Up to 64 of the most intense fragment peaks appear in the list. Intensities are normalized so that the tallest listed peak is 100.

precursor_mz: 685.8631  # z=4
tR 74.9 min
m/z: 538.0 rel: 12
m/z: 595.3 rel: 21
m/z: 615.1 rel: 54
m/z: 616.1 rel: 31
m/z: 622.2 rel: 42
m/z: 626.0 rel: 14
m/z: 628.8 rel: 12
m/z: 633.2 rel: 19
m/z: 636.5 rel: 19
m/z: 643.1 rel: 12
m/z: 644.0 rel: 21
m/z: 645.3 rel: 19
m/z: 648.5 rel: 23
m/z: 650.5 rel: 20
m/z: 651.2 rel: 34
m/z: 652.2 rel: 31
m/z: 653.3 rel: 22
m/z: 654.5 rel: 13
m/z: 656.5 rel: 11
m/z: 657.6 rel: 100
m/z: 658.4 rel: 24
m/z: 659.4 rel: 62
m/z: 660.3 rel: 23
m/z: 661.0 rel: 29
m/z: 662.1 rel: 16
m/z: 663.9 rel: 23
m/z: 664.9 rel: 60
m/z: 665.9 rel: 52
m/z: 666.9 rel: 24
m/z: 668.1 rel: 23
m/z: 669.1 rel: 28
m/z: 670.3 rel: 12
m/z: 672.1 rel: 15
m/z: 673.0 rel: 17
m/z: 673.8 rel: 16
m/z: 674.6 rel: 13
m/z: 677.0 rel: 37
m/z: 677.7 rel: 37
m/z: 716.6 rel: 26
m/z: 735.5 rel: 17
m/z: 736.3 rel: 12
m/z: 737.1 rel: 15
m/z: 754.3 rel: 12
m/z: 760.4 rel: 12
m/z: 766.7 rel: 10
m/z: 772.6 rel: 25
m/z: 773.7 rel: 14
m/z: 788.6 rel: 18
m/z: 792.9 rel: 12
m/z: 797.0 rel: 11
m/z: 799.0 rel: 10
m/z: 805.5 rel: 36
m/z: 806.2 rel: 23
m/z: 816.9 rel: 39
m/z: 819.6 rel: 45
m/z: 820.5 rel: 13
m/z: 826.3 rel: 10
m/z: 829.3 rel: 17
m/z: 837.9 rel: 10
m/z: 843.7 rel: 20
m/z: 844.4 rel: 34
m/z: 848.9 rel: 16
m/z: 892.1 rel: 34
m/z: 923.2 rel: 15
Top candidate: NPDVEKDC[+57.0215]PTIIHFVLANINFRK (prob. 99%)
PTMs: carbamidomethylation on C8 | Formula: C123H194N34O35S | Calculated monoisotopic mass: 2739.4167 Da | Error: +2.4 ppm | Intensity explained: 10% | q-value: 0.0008 | Neutral mass: 2739.423 Da
Peak identities: 659.4 (y5-H2O) | 660.3 (y5-H2O M+1) | 760.4 (b13^2) | 792.9 (y13^2) | 843.7 (y14^2) | 892.1 (y15^2)

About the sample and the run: The enzyme used for digestion was trypsin. MS/MS fragmentation: CID. Fragment masses are of low resolution, good to about 0.5 m/z.